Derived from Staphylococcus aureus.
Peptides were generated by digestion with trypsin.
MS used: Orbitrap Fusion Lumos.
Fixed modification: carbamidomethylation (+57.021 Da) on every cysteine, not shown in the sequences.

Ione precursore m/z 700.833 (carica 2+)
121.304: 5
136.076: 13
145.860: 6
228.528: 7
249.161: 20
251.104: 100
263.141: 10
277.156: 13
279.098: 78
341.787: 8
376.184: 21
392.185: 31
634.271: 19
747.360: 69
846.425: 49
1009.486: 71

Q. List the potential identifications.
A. DYLYVLEENDK
Match confidence: 0.99
Alternatives: -

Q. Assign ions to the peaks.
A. 251.104 a2+; 279.098 b2+; 1009.486 y8+; 747.360 y6+; 846.425 y7+; 392.185 b3+; 376.184 y3+; 249.161 int. YL-CO; 634.271 y5+; 277.156 int. YL; 136.076 Imm-Y; 263.141 int. YV

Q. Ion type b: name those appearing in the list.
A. b2 and b3.